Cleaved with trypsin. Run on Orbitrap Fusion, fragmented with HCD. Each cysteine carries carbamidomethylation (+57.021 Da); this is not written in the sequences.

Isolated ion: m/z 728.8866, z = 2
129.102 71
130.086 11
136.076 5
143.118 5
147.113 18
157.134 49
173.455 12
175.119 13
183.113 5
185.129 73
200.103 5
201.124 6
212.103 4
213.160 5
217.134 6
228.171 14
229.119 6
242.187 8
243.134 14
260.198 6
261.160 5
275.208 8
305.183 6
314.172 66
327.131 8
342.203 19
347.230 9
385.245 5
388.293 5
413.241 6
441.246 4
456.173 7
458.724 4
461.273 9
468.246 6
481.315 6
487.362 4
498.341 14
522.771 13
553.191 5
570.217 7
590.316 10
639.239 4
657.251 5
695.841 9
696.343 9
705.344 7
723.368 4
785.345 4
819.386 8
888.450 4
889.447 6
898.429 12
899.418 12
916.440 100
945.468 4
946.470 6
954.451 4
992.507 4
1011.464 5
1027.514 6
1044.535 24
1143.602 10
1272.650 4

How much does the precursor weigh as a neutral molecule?
From (m/z − 1.00728) × 2 we get 1455.759 Da.

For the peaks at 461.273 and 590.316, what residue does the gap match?
Peak-to-peak difference 129.043; matches glutamate (E), residue mass 129.043.

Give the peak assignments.
147.113: y1, 260.198: y2, 347.230: y3, 461.273: y4, 590.316: y5, 705.344: y6, 819.386: y7, 916.440: y8, 458.724: y8++, 1044.535: y9, 522.771: y9++, 1143.602: y10, 1272.650: y11, 185.129: b2, 314.172: b3, 413.241: b4, 129.102: y1-H2O, 130.086: y1-NH3, 242.187: y2-H2O, 898.429: y8-H2O, 899.418: y8-NH3, 1027.514: y9-NH3, 157.134: a2, 385.245: a4, 183.113: int SL-H2O, 201.124: int SL, 212.103: int PN, 228.171: int VK, 229.119: int EV, 243.134: int LE, 327.131: int PND, 342.203: int LEV, 456.173: int PNDE, 570.217: int PNDEN, 657.251: int PNDENS

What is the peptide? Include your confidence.
ALEVKPNDENSLK, probability 99%

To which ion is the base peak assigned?
The peak at m/z 916.440 is the ion y8, which here means the last 8 residues (PNDENSLK), charge 1+.